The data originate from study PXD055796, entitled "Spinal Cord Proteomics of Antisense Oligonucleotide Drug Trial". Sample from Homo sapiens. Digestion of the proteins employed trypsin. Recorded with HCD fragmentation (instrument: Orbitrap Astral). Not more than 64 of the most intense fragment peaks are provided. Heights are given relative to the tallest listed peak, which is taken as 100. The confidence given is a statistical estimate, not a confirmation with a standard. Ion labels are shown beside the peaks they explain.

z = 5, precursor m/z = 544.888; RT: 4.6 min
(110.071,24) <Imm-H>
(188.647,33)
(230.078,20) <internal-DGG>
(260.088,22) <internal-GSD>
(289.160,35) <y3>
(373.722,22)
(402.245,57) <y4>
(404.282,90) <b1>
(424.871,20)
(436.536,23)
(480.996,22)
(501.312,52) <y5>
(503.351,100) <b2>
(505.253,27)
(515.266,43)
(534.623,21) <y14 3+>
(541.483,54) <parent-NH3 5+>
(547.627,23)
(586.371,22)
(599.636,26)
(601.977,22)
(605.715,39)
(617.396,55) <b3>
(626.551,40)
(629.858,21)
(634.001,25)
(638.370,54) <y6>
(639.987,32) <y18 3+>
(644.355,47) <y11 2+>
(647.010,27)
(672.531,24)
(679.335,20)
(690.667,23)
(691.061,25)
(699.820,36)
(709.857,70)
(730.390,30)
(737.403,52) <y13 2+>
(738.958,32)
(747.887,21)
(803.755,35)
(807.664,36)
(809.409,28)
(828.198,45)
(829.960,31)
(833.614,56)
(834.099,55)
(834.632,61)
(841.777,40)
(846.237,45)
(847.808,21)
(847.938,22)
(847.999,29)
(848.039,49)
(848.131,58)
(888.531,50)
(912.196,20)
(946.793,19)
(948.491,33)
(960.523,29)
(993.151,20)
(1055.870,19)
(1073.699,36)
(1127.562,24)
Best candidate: (tmtpro)-VVNEGSDGGQSVYHVHLHVLGGR - high
Molecular formula: C112[13C]7H187N35[15N]2O36
Theoretical neutral mass: 2719.4115 Da
Backbone bonds with an ion: 11 of 22
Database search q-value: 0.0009
Organism: Homo sapiens
Neutral mass: 2719.404 Da
Peptide ends: one end was not made by the enzyme
Stretches of unproven order: E4-G5, S6-G9, S11-V12, Y13-L17, G21-R23